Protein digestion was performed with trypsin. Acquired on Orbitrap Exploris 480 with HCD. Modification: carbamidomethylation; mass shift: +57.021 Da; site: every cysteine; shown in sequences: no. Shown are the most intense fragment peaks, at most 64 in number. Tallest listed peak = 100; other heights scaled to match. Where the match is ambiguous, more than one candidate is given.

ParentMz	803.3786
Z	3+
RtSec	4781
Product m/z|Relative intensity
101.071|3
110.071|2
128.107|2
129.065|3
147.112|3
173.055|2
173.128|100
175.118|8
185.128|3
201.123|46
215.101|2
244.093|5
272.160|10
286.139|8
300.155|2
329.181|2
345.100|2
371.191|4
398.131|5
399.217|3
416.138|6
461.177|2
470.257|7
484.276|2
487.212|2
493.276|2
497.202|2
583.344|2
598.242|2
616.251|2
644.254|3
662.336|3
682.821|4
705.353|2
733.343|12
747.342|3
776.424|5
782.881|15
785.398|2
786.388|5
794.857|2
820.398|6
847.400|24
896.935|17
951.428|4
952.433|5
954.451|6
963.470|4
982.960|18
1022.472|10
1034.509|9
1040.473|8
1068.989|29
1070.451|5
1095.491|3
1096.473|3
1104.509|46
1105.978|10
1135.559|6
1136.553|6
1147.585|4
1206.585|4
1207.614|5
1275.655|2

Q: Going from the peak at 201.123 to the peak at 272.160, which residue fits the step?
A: Observed 71.037, residue mass 71.037, matched to alanine (A).

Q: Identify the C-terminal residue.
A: Residue: arginine (R).

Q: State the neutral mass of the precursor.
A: The neutral mass is 2407.114 Da, from (m/z − 1.00728) × 3.

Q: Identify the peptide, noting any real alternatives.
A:
* SIAGDGDVEVTFANERPGMTGER - 99%

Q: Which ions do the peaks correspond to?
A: int. AG-CO at 101.071, int. AG at 129.065, int. GD at 173.055, a2 at 173.128, y1 at 175.118, int. IA at 185.128, b2 at 201.123, int. DV at 215.101, int. NE at 244.093, b3 at 272.160, b4 at 329.181, b7-H2O at 598.242, b7 at 616.251, y12(2+) at 682.821, y13(2+) at 733.343, y7 at 747.342, y14(2+) at 782.881, y15(2+) at 847.400, y16(2+) at 896.935, y17(2+) at 954.451, y18(2+) at 982.960, y19(2+) at 1040.473, y20(2+) at 1068.989, y21-H2O(2+) at 1095.491, y21(2+) at 1104.509

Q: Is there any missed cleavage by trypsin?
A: There are none.

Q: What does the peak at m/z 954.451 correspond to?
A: What appears at m/z 954.451 is y17(2+), namely the last 17 residues (DVEVTFANERPGMTGER), charge 2+.

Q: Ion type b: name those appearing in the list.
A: b2, b3, b4 and b7.

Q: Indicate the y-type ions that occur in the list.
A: y1, y7, y12, y13, y14, y15, y16, y17, y18, y19, y20 and y21.